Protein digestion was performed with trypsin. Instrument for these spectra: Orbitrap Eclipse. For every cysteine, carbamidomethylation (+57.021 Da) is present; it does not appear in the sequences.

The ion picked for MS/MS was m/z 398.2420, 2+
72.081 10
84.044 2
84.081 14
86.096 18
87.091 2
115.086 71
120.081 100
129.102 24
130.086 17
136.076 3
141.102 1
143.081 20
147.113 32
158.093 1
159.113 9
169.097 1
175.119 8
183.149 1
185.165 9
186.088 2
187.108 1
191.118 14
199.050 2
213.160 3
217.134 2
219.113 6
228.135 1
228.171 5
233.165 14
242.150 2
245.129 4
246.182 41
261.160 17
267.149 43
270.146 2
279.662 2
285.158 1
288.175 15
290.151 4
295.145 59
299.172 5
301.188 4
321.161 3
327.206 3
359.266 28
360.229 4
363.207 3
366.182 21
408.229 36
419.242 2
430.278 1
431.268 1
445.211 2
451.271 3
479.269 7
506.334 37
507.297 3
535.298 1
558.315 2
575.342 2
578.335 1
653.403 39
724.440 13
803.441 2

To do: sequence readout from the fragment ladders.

The precursor's neutral mass is 794.469 Da, given m/z 398.2420 and charge 2+.

Stepping through the y ions from the C-terminus, beginning from water plus a proton (19.018):
y1 147.113: +128.095 = K
y2 246.182: +99.069 = V
y3 359.266: +113.084 = L/I
y4 506.334: +147.068 = F
y5 653.403: +147.069 = F
y6 724.440: +71.037 = A
From the last y ion to the whole peptide (MH+): 71.04 = A

b series, N-terminal end first, starting from the mass of a proton (1.007):
b2 143.081: +142.074 = perhaps A + A
b3 290.151: +147.070 = F

The spectrum is assigned to AAFFLVK, calculated mass 794.469 Da. The mass differences alone cannot distinguish L from I.

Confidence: confident, 99%
Interpreted peaks:
* 147.113 = y1 +K
* 246.182 = y2 +V
* 359.266 = y3 +L
* 506.334 = y4 +F
* 653.403 = y5 +F
* 327.206 = y5 2+
* 724.440 = y6 +A
* 143.081 = b2 +AA
* 290.151 = b3 +F
* 129.102 = y1-H2O
* 130.086 = y1-NH3
* 228.171 = y2-H2O
* 115.086 = a2
* 185.165 = int LV-CO
* 191.118 = int AF-CO
* 213.160 = int LV
* 219.113 = int AF
* 233.165 = int FL-CO
* 261.160 = int FL
* 267.149 = int FF-CO
* 295.145 = int FF
* 360.229 = int FLV
* 366.182 = int AFF
* 408.229 = int FFL
* 479.269 = int AFFL
* 507.297 = int FFLV
* 72.081 = imm(V)
* 84.081 = imm(K-NH3)
* 86.096 = imm(L/I)
* 120.081 = imm(F)